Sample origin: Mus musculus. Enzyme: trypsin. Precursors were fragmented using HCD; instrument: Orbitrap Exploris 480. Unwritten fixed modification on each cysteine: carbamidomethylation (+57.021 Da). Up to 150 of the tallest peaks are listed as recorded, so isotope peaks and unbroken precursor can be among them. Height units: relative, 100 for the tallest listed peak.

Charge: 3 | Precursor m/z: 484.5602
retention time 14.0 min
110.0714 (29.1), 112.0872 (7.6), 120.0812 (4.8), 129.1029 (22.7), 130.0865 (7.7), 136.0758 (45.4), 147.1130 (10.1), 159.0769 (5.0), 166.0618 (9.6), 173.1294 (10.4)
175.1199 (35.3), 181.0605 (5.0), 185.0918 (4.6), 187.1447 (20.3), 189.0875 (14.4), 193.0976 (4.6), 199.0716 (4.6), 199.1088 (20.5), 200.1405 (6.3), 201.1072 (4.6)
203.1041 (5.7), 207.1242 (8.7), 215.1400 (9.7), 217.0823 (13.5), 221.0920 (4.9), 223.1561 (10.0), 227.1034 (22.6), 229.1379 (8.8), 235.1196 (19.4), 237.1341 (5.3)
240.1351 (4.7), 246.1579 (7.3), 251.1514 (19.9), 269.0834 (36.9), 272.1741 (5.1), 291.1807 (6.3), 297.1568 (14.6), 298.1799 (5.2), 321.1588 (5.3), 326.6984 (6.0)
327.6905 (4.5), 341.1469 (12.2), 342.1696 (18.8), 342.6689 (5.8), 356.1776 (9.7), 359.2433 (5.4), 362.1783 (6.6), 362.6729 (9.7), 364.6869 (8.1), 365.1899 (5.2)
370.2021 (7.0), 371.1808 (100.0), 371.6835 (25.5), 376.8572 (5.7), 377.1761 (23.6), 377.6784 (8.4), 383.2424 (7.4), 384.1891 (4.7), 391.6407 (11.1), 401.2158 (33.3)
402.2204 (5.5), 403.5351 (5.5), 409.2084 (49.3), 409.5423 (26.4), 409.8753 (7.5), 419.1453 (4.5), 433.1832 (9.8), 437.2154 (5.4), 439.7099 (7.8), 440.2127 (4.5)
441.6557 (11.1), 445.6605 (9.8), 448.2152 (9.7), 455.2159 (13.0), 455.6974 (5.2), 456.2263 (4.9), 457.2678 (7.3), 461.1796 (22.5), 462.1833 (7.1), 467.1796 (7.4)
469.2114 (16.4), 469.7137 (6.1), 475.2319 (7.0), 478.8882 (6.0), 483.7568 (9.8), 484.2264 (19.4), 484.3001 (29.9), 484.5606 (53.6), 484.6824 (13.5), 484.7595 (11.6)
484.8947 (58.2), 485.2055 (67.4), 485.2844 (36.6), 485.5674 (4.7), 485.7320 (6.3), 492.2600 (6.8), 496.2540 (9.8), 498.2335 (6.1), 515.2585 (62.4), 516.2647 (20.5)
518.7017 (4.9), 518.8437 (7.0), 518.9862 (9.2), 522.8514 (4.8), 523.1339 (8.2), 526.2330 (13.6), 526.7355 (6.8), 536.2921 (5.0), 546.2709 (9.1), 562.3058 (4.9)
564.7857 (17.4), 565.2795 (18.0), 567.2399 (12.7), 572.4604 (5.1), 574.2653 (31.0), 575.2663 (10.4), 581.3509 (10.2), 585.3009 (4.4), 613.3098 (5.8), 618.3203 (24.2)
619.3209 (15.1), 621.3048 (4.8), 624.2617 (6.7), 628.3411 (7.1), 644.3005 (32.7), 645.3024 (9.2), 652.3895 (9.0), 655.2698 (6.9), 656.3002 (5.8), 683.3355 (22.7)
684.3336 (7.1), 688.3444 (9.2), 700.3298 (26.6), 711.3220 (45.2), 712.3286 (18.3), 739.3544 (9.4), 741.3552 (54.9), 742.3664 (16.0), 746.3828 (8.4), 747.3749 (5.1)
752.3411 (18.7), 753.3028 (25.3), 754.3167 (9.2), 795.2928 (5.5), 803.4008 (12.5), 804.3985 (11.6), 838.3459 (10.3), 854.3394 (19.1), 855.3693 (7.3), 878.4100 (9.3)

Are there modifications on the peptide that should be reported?
Yes, the peptide is modified: cyclisation to pyroglutamate on the N-terminus.

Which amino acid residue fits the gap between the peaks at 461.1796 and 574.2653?
The residue matching the gap of 113.0857 is leucine or isoleucine (L/I), residue mass 113.0841.

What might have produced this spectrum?
(pyro)-QDPHLHPENPER, probability 0.99

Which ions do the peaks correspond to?
371.1808 is y6 2+, 515.2585 is y4, 484.8947 is parent 3+ iso1, 741.3552 is y6, 484.5606 is parent 3+, 409.2084 is y10 3+, 711.3220 is b6, 175.1199 is y1, 401.2158 is y3, 644.3005 is y5, 574.2653 is b5, 110.0714 is immonium H, 409.5423 is y10 3+ iso1, 371.6835 is y6 2+ iso1, 461.1796 is b4, 516.2647 is y4 iso1, 712.3286 is b6 iso1, 564.7857 is y9 2+, 469.2114 is b8 2+, 526.2330 is b9 2+, 567.2399 is PENPE internal, 341.1469 is PEN internal, 575.2663 is b5 iso1, 496.2540 is y8 2+, 433.1832 is a4, 362.6729 is y6-NH3 2+, 878.4100 is y7, 645.3024 is y5 iso1, 546.2709 is a5, 439.7099 is y7 2+, 112.0872 is immonium R-NH3, 409.8753 is y10 3+ iso2, 462.1833 is b4 iso1, 526.7355 is b9 2+ iso1, 362.1783 is y6-H2O 2+, 498.2335 is y4-NH3, 469.7137 is b8 2+ iso1, 478.8882 is parent-NH3 3+, 613.3098 is y10 2+, 376.8572 is y9 3+, 402.2204 is y3 iso1, 384.1891 is y3-NH3, 199.0716 is a2, 440.2127 is y7 2+ iso1